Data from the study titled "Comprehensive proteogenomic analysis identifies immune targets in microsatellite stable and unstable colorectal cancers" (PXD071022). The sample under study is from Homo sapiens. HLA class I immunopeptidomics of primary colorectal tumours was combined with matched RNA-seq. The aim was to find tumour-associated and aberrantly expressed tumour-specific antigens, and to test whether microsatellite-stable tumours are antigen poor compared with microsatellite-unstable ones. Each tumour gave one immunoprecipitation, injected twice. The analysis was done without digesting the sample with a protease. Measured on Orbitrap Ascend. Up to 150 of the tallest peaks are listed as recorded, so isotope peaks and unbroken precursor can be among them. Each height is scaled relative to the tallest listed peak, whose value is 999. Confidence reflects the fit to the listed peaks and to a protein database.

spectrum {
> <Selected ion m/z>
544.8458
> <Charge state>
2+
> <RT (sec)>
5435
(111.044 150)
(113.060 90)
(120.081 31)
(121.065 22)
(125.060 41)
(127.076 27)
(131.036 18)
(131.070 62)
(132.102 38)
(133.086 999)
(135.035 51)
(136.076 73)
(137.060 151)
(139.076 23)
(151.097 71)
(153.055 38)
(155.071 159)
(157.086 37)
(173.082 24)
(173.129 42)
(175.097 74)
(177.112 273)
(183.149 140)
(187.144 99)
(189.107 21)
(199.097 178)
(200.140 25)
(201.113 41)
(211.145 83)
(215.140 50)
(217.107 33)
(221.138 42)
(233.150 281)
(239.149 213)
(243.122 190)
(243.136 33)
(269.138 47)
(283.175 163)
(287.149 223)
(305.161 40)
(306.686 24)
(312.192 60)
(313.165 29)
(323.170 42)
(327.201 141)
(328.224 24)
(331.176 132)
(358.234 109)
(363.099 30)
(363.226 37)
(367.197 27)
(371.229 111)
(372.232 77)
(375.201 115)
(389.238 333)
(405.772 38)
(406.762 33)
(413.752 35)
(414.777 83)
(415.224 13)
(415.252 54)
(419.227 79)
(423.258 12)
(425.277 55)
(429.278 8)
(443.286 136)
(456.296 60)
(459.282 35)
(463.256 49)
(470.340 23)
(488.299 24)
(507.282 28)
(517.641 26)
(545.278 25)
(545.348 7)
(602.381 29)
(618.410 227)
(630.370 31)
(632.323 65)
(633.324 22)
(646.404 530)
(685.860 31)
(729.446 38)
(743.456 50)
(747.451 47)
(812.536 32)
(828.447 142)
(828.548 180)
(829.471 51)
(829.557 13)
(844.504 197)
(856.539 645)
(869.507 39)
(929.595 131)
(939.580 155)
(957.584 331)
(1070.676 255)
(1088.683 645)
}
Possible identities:
#1 RKFTIPLTL	probable
Molecular formula: C52H89N13O12
Precursor mass error: +1.5 ppm
Explained intensity: 35%
Backbone bonds with an ion: 4 of 8
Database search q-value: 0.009
Measured neutral mass: 1087.677 Da
What each peak is:
120.081	imm. F
132.102	y1
215.140	y2-H2O
233.150	y2
312.192	internal TIP
328.224	y3-H2O
363.226	b6-H2O++
425.277	y4-H2O
443.286	y4
618.410	a5
646.404	b5
743.456	b6
828.548	a7
829.557	a7 isotope
856.539	b7
929.595	a8
939.580	b8-H2O
957.584	b8
1088.683	precursor